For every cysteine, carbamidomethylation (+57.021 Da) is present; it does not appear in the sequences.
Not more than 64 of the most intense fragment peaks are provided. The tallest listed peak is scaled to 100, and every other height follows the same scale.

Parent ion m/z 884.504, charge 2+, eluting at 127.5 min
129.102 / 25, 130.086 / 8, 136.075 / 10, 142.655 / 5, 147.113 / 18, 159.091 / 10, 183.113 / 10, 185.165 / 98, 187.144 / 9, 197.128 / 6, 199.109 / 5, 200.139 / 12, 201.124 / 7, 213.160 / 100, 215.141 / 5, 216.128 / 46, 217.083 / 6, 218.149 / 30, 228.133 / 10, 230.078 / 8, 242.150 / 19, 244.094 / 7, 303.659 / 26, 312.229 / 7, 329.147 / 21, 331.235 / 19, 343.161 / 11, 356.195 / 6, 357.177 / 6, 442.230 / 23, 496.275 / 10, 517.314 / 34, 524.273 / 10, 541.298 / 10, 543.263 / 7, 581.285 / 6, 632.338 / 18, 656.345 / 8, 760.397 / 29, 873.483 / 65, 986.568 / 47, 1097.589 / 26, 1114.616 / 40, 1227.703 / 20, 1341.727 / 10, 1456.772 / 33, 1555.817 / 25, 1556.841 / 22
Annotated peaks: [(147.113, "y1"), (218.149, "y2"), (331.235, "y3"), (517.314, "y4"), (632.338, "y5"), (760.397, "y6"), (873.483, "y7"), (986.568, "y8"), (1114.616, "y9"), (1227.703, "y10"), (1456.772, "y12"), (213.160, "b2"), (312.229, "b3"), (541.298, "b5"), (129.102, "y1-H2O"), (130.086, "y1-NH3"), (200.139, "y2-H2O"), (201.124, "y2-NH3"), (1097.589, "y9-NH3"), (524.273, "b5-NH3"), (185.165, "a2"), (228.133, "int NL"), (230.078, "int DN"), (242.150, "int LQ"), (244.094, "int QD"), (329.147, "int VDN"), (343.161, "int DNL"), (356.195, "int NLQ"), (357.177, "int LQD"), (442.230, "int VDNL"), (159.091, "imm W")]
Top candidate: IVVDNLQILQDWLAK - 99%
Modified residues: none; Species: Streptococcus mutans

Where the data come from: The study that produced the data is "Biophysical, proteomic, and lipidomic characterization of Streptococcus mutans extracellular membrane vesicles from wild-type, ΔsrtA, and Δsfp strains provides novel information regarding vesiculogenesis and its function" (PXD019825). The sample under study is from Streptococcus mutans serotype C. Digested with trypsin. Instrument for these spectra: Q Exactive HF.